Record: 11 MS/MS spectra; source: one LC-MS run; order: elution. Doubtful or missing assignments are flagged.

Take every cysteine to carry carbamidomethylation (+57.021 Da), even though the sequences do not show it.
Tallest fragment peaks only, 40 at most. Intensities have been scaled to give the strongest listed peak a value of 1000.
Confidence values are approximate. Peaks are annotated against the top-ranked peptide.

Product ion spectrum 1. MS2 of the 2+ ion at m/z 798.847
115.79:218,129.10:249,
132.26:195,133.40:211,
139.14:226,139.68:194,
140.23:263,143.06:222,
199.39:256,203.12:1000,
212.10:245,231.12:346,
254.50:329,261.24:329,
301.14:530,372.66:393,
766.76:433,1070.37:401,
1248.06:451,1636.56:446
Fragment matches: 129.10 (y(1)-H2O)
Sequences that fit:
1) KVEGDCQEM[+15.9949]DLEK	0.60
Observed mass: 1595.679 Da

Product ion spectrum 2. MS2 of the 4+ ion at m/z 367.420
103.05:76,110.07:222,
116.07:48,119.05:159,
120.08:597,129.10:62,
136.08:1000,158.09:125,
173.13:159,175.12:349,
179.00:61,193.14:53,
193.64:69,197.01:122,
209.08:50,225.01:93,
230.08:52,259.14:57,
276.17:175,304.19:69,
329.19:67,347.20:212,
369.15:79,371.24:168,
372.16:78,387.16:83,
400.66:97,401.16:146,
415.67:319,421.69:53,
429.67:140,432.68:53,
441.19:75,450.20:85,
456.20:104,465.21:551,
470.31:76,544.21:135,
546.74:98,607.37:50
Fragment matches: 175.12 (y(1)), 158.09 (y(1)-NH3), 441.19 (y(7)(2+)), 259.14 (y(5)-H2O(2+)), 432.68 (y(7)-NH3(2+))
Sequences that fit:
1) EDDLLWCATTSR	0.60
Observed mass: 1465.651 Da

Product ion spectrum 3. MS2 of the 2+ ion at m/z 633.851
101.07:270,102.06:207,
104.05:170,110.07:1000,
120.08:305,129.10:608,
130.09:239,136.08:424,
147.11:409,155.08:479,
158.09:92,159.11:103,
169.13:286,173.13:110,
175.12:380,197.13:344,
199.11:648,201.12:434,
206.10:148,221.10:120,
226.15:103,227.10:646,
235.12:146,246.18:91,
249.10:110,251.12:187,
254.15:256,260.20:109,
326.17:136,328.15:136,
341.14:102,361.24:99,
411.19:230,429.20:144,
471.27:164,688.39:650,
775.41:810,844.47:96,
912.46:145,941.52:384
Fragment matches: 688.39 (y(6)), 129.10 (y(1)-H2O), 147.11 (y(1)), 941.52 (y(9)), 197.13 (b(2)), 169.13 (a(2)), 254.15 (internal PGV), 130.09 (y(1)-NH3), 102.06 (imm. E), 471.27 (y(9)(2+)), 429.20 (internal PTET), 326.17 (b(3)), 328.15 (internal PTE), 260.20 (y(2)), 361.24 (y(3)), 844.47 (y(8))
Sequences that fit:
1) VPEPGVPTETIK	0.99
Molecular formula: C57H95N13O19 | Calculated monoisotopic mass: 1265.6867 Da | Observed mass: 1265.687 Da

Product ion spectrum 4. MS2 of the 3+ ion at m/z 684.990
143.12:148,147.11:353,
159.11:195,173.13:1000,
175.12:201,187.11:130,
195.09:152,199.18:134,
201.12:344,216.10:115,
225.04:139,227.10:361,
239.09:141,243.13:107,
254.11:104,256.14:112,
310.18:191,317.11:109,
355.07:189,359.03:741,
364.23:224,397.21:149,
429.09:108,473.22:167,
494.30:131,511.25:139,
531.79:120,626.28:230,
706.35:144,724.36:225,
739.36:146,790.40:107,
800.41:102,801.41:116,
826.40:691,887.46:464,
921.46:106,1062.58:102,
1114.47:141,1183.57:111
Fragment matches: 826.40 (y(7)), 147.11 (y(1)), 626.28 (y(5)), 724.36 (b(7)), 364.23 (b(3)), 310.18 (y(2)), 397.21 (y(3)), 739.36 (y(6)), 706.35 (b(7)-H2O), 1114.47 (b(11)), 511.25 (y(4)), 199.18 (a(2)), 317.11 (internal DNS), 921.46 (y(8)-H2O)
Sequences that fit:
1) IIHGSESMDSGISLDNSYK	0.99
Molecular formula: C86H137N23O33S | Calculated monoisotopic mass: 2051.9470 Da | Observed mass: 2051.948 Da

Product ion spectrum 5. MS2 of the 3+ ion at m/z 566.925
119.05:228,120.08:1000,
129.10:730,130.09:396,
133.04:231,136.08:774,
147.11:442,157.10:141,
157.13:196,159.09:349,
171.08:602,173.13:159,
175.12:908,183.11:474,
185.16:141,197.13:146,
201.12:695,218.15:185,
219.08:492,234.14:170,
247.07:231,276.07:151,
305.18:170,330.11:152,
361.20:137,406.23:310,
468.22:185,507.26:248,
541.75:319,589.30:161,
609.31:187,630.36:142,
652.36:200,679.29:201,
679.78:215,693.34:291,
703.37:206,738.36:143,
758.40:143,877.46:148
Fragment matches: 120.08 (imm. F), 175.12 (y(1)), 201.12 (a(2)), 541.75 (y(8)(2+)), 133.04 (imm. C(cam)), 679.29 (y(10)(2+)), 468.22 (y(7)(2+))
Sequences that fit:
1) EVLCDFCLDDTRR	0.90
Molecular formula: C69H111N21O25S2 | Calculated monoisotopic mass: 1697.7501 Da | Observed mass: 1697.753 Da

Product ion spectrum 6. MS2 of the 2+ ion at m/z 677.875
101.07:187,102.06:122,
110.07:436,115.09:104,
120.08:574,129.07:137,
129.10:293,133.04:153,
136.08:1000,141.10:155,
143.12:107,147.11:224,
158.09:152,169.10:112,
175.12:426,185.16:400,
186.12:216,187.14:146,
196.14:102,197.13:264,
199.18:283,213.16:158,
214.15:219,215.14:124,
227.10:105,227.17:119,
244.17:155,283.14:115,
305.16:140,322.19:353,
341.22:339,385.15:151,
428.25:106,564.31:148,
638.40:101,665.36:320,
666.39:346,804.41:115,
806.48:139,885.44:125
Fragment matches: 341.22 (y(3)), 129.10 (y(1)-H2O), 147.11 (y(1)), 214.15 (a(2)), 101.07 (a(1)), 244.17 (y(2)), 133.04 (imm. C(cam)), 385.15 (b(3)-NH3), 102.06 (imm. E), 428.25 (y(4))
Sequences that fit:
1) QICAVILESPPK	0.90
Molecular formula: C60H103N15O18S | Calculated monoisotopic mass: 1353.7326 Da | Observed mass: 1353.735 Da

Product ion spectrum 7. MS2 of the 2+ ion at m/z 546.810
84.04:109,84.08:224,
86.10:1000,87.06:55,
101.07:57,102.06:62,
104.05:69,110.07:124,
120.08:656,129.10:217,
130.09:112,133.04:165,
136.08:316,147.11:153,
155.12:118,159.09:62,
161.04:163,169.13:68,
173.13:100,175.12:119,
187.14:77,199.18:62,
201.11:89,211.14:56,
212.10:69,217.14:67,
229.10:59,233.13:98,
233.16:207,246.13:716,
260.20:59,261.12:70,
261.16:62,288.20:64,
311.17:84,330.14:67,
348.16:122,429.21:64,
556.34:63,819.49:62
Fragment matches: 86.10 (imm. L/I), 246.13 (a(2)), 136.08 (imm. Y), 84.08 (imm. K-NH3), 129.10 (y(1)-H2O), 133.04 (a(1)), 147.11 (y(1)), 348.16 (internal PYS), 130.09 (y(1)-NH3), 233.13 (internal PY-CO), 261.12 (internal PY), 330.14 (internal PYS-H2O), 819.49 (y(7)), 260.20 (y(2)), 211.14 (internal IP)
Sequences that fit:
1) CIPYSVLLK	0.90
Molecular formula: C51H85N11O13S | Calculated monoisotopic mass: 1091.6049 Da | Observed mass: 1091.605 Da

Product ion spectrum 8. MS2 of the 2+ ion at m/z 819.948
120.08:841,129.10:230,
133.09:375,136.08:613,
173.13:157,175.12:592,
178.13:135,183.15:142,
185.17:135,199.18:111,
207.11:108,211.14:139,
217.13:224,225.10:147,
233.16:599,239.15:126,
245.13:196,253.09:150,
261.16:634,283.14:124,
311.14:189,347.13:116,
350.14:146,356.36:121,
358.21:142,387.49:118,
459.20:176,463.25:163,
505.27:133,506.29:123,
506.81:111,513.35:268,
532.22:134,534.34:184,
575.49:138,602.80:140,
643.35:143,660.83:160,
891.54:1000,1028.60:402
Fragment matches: 120.08 (imm. F), 261.16 (b(2)), 233.16 (a(2)), 129.10 (y(1)-H2O), 358.21 (y(3))
Sequences that fit:
1) IFHGILIDEKDPNK	0.45
2) LFYADHPFIFLVR isolated at M+1	0.30
Observed mass: 1637.881 Da

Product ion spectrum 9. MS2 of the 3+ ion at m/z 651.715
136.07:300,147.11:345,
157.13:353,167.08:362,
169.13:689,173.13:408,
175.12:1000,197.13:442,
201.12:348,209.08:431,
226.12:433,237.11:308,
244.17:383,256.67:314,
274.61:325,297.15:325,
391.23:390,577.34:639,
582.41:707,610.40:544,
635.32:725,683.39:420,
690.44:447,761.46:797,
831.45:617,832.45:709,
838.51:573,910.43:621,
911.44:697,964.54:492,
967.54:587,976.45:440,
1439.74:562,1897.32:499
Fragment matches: 175.12 (y(1)), 761.46 (y(7)), 582.41 (a(5)), 577.34 (y(5)), 967.54 (b(8)), 838.51 (b(7)), 610.40 (b(5)), 297.15 (internal PQA)
Sequences that fit:
1) RLLQVVEEPQALAAFLR	0.90
Molecular formula: C89H149N25O24 | Calculated monoisotopic mass: 1952.1207 Da | Observed mass: 1952.123 Da

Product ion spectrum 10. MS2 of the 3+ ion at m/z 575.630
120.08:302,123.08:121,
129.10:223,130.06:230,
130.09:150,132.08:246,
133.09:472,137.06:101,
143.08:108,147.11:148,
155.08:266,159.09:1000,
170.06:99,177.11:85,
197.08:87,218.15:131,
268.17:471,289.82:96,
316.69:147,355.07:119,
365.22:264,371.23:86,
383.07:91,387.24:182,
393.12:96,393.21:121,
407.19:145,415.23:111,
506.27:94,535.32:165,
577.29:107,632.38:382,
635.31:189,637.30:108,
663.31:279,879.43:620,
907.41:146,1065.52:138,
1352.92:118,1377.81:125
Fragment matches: 159.09 (imm. W), 632.38 (b(5)), 120.08 (imm. F), 129.10 (y(1)-H2O), 130.09 (y(1)-NH3), 147.11 (y(1)), 316.69 (b(5)(2+)), 907.41 (y(9))
Sequences that fit:
1) KVFRTWESSGATNNK	0.60
2) EFADSLGIPFLETSAK	0.05
Observed mass: 1723.868 Da

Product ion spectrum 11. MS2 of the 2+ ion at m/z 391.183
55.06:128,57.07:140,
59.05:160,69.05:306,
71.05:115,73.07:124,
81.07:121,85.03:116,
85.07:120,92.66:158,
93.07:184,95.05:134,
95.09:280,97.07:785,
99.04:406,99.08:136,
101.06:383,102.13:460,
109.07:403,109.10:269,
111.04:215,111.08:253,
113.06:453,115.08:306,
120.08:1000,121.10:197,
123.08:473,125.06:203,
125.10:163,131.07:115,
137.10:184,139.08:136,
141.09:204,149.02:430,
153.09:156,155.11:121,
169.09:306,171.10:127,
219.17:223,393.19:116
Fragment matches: none made
Sequences that fit:
1) AMGIM[+15.9949]DK	0.30
2) AM[+15.9949]GIMDK	0.30
Observed mass: 780.351 Da

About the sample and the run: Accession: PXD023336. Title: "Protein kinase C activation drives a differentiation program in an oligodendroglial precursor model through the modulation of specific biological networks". Sample source (organism): Homo sapiens. Sample details: strain: MO3.13 oligodendroglial cell line; material: cells; treatment: untreated control; medium: DMEM high glucose with 10% FBS. Enzyme: trypsin. Spectra were recorded on Q Exactive using HCD fragmentation.